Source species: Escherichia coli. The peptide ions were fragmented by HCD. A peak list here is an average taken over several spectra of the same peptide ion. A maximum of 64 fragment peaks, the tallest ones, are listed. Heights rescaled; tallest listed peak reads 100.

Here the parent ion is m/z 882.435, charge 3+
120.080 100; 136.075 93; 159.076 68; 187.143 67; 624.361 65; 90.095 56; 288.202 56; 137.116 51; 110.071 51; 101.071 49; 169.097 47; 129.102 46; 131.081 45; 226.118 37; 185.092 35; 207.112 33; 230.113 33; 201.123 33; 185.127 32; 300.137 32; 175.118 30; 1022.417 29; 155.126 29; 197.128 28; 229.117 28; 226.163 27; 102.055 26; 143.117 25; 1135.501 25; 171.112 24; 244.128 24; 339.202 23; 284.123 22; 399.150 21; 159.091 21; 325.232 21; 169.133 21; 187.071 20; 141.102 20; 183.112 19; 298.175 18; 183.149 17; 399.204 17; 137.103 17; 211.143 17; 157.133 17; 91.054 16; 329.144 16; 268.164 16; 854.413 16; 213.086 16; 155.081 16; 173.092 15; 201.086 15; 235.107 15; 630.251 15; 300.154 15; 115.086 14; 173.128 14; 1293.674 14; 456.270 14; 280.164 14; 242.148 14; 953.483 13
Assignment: SAAYDFTHELLTTLEVDDPAMVAK[Label:13C(6)15N(2)]
Match confidence: probable
Formula: C111[13C]6H181N25[15N]2O40S
Monoisotopic mass: 2644.2822 Da
Intensity explained: 42%
Bonds covered: 11 of 23
Protein: HTH-type transcriptional regulator YjdC (yjdC, P0ACU7)
Protein's organism: Escherichia coli
Interpreted peaks: 102.055: imm. E | 110.071: imm. H | 120.080: imm. F | 131.081: a2 | 136.075: imm. Y | 137.116: y1-H2O | 155.126: y1 | 159.076: b2 | 226.163: y2 | 230.113: b3 | 284.123: internal-DPA | 300.137: internal-PAM | 325.232: y3 | 399.150: internal-DDPA | 399.204: internal-PAMV | 456.270: y4 | 624.361: y6 | 854.413: y8 | 953.483: y9 | 1022.417: b9 | 1135.501: b10